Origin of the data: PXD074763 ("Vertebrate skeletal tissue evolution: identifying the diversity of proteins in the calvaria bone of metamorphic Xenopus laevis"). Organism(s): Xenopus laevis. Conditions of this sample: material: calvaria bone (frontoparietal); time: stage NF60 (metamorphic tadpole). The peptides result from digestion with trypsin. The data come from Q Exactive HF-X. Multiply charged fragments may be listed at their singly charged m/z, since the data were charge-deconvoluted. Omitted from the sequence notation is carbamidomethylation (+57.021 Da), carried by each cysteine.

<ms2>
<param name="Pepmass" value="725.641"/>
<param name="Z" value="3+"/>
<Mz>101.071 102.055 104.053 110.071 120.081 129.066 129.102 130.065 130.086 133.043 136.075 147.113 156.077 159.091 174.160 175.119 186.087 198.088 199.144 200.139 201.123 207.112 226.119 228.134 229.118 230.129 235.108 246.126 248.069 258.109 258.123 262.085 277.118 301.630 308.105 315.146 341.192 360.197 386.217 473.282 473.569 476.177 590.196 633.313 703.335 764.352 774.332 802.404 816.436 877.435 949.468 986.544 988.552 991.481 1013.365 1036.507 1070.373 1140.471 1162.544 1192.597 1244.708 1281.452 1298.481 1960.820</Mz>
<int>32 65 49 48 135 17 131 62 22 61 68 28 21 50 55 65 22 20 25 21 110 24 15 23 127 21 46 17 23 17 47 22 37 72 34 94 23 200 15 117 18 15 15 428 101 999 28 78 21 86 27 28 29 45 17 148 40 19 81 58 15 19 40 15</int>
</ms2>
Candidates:
1. VESCTCFEGNNIMCLGGAR (0.99)
Modifications: only the fixed ones
Molecular formula: C86H139N27O31S4
Calculated monoisotopic mass: 2173.9013 Da
Cleavages seen: 10 of 18
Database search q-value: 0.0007
From protein: Hepatocyte growth factor activator (hgfac.L, A0A974DXW0)
Residues: 172-190
Organism: Xenopus laevis
Measured neutral mass: 2173.901 Da
Annotated peaks: 101.071 internal GA-CO; 102.055 immonium E; 104.053 immonium M; 120.081 immonium F; 129.066 internal GA; 133.043 immonium C(cam); 175.119 y1; 186.087 internal GGA; 200.139 internal NI-CO; 201.123 a2; 228.134 internal NI; 229.118 b2; 248.069 internal SC; 262.085 internal CT; 277.118 internal FE; 308.105 internal CF; 360.197 y4; 473.282 y5; 476.177 b4; 633.313 y6; 764.352 y7; 877.435 y8; 991.481 y9; 1013.365 b8; 1162.544 y11; 1281.452 b11-NH3; 1298.481 b11